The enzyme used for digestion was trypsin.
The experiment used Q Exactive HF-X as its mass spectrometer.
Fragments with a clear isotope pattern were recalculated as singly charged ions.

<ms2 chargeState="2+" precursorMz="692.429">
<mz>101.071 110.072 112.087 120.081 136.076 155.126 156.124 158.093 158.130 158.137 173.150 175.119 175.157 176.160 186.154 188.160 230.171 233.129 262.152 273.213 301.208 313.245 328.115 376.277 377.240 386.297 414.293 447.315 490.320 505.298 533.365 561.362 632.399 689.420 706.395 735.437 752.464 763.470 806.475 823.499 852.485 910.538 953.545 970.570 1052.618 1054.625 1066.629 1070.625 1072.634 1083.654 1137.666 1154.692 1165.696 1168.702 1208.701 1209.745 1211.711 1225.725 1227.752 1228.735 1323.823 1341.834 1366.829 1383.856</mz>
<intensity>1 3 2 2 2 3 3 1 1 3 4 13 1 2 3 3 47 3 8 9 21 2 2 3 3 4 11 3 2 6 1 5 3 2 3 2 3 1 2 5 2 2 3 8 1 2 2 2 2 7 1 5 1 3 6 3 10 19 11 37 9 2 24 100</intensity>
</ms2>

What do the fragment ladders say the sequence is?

The precursor's neutral mass is 1382.843 Da, given m/z 692.429 and charge 2+.

y ions: C-terminus first, starting mass water plus a proton (19.018):
y1 175.119: +156.101 = R
y? 752.464: +577.345 = a stretch that the mass alone does not identify
y? 823.499: +71.035 = A
y? 970.570: +147.071 = F
y? 1083.654: +113.084 = L/I
Gap from the last y ion to MH+: 300.20 = A with the terminal +229.16

The b-ion series, read from the N-terminus, with a start of 1.007 (one proton):
b1 301.208: +300.201 = A with the terminal +229.16
b2 414.293: +113.085 = L/I
b3 561.362: +147.069 = F
b4 632.399: +71.037 = A
b5 689.420: +57.021 = G
b6 852.485: +163.065 = Y
b7 1209.745: +357.260 = K(+229.16)
Remaining mass between the last b ion and MH+ - H2O: 156.10 = R

With a calculated mass of 1382.844 Da, [TMT6plex]-AIFAGYK[TMT6plex]R is the matched peptide. Telling L from I takes more than these masses.

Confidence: 99%
Peak annotations:
- 112.09: Imm-R-NH3
- 120.08: Imm-F
- 136.08: Imm-Y
- 158.09: y1-NH3
- 175.12: y1
- 230.17: cleaved tag
- 273.21: a1
- 301.21: b1
- 386.30: a2
- 414.29: b2
- 533.37: a3
- 561.36: b3
- 632.40: b4
- 689.42: b5
- 735.44: y4-NH3
- 752.46: y4
- 806.48: y5-NH3
- 823.50: y5
- 852.49: b6
- 953.55: y6-NH3
- 970.57: y6
- 1066.63: y7-NH3
- 1083.65: y7
- 1209.75: b7
- 1383.86: precursor